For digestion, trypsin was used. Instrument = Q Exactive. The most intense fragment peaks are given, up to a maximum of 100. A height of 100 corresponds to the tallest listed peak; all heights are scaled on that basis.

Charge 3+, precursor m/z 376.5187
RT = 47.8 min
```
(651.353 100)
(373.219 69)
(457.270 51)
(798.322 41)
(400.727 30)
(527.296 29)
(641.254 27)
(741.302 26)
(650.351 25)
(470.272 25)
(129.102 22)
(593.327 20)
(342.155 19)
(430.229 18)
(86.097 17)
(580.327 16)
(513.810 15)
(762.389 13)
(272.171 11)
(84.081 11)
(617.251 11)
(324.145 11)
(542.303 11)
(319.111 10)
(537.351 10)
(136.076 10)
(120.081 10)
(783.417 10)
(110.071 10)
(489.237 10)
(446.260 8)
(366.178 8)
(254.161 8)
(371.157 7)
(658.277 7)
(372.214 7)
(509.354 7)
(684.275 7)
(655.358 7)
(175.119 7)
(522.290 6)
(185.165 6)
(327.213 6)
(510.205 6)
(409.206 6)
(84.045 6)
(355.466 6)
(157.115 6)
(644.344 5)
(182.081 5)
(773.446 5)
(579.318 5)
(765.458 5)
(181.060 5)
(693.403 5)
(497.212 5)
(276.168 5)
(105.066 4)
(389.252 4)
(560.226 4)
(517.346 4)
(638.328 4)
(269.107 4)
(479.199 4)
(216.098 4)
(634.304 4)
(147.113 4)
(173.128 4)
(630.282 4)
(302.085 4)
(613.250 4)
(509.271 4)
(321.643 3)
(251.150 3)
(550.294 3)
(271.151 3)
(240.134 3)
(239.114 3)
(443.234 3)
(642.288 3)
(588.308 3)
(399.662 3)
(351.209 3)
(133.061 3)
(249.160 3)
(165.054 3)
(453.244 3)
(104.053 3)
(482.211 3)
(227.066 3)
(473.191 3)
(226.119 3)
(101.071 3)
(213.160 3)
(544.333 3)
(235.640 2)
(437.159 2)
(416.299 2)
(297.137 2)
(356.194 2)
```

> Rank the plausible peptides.
1) GFHMQGPPRT 0.99

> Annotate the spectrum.
84.05: Imm-Q-NH3; 101.07: Imm-Q; 104.05: Imm-M; 110.07: Imm-H; 120.08: Imm-F; 235.64: y4^2+; 276.17: y2; 324.15: b3-H2O; 342.16: b3; 356.19: y3-NH3; 373.22: y3; 453.24: y4-NH3; 470.27: y4; 473.19: b4; 527.30: y5; 630.28: a6; 638.33: y6-NH3; 641.25: b6-NH3; 655.36: y6; 658.28: b6